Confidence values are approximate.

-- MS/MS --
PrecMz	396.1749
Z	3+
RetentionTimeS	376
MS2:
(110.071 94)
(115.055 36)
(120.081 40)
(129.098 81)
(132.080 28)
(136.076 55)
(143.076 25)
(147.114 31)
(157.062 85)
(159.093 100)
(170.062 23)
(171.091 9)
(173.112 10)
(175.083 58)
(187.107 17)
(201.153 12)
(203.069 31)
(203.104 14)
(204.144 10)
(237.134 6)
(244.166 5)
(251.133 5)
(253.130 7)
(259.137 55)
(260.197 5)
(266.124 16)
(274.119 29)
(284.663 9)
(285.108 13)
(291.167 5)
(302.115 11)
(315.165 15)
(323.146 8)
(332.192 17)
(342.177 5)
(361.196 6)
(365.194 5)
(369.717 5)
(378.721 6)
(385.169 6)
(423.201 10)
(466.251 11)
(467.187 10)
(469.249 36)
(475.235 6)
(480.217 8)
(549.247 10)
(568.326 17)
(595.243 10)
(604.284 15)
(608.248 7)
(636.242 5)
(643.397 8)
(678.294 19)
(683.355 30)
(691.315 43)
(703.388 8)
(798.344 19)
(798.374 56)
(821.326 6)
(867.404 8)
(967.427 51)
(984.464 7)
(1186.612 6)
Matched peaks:
y1 +K	147.114
y3 +QG	332.192
y4 +H	469.249
y5 +V	568.326
y5^2	284.663
y6 +D	683.355
y6^2	342.177
y7 +D	798.374
y8 +W	984.464
b2 +SD	203.069
y2-NH3	187.107
y3-NH3	315.165
y8-NH3	967.427
internal HQG	323.146
internal VHQ	365.194
internal DDVH	467.187
immonium H	110.071
immonium W	159.093
Best match: SDWDDVHQGK
ID confidence: 99%
Modified residues: none; Calculated mass: 1185.5051 Da; Error: -1.8 ppm; Matched intensity: 38%; Bond coverage: 7 of 9; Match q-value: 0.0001; Stretches of unproven order: S1-D2, Q8-G9

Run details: The digest was prepared with trypsin.